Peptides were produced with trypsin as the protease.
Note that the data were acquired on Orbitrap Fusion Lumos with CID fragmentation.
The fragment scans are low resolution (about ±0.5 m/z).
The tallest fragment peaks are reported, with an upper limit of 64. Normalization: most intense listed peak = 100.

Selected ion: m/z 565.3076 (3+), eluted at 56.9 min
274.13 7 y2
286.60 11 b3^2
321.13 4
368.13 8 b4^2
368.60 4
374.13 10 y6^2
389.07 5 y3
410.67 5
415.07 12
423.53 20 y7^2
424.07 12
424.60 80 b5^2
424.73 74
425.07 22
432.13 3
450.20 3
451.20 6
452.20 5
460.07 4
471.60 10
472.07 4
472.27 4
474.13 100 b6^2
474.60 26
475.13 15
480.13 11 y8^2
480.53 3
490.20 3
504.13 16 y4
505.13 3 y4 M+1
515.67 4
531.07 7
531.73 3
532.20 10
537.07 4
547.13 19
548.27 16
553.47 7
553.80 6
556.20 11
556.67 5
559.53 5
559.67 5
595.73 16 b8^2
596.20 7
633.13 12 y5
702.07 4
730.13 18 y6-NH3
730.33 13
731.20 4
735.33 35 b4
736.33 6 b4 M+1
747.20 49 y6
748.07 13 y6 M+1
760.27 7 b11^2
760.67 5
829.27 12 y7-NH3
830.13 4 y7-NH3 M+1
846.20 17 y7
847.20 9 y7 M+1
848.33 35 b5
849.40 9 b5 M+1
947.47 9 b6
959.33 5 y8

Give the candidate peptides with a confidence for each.
(tmtpro)-GLPYLVNEDDVR
Posterior probability: 0.99
Alternative assignments: none

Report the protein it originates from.
RNA-binding protein 12B (RBM12B, Q8IXT5), residues 161 to 172.

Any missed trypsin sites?
Zero missed sites.

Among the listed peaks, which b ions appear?
b3, b4, b5, b6, b8 and b11.